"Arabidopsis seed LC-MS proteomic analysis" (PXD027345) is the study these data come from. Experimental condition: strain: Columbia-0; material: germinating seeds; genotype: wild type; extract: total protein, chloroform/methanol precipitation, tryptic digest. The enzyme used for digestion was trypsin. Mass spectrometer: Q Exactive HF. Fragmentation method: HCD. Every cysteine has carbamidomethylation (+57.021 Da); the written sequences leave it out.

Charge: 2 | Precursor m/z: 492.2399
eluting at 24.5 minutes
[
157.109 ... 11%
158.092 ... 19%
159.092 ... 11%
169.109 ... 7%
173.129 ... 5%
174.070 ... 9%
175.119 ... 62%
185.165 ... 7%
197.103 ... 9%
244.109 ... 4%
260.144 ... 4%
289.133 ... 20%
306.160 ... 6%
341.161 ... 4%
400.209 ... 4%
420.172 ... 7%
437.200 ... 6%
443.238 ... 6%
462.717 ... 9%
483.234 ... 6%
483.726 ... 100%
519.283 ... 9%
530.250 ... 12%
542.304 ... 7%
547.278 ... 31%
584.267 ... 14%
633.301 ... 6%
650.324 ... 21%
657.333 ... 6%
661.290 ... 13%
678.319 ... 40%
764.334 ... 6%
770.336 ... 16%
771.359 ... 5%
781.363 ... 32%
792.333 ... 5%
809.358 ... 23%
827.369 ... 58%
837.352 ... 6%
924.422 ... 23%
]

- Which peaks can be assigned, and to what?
  175.119 y1, 306.160 y2, 437.200 y3, 584.267 y4, 827.369 y6, 400.209 b3, 547.278 b4, 678.319 b5, 809.358 b6, 157.109 y1-H2O, 158.092 y1-NH3, 289.133 y2-NH3, 420.172 y3-NH3, 197.103 b2-NH3, 530.250 b4-NH3, 661.290 b5-NH3, 792.333 b6-NH3, 519.283 a4, 650.324 a5, 781.363 a6, 483.234 precursor-H2O²⁺, 483.726 precursor-NH3²⁺, 244.109 int. GW, 159.092 immonium W

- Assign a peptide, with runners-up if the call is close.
  1. RGWFMMR	99%

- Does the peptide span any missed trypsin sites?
  1, C-terminal to R1.

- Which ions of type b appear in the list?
  b3, b4, b5 and b6.

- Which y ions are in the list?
  y1, y2, y3, y4 and y6.

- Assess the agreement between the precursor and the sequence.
  Compared with the calculated m/z (492.2388), the error amounts to +2.3 ppm.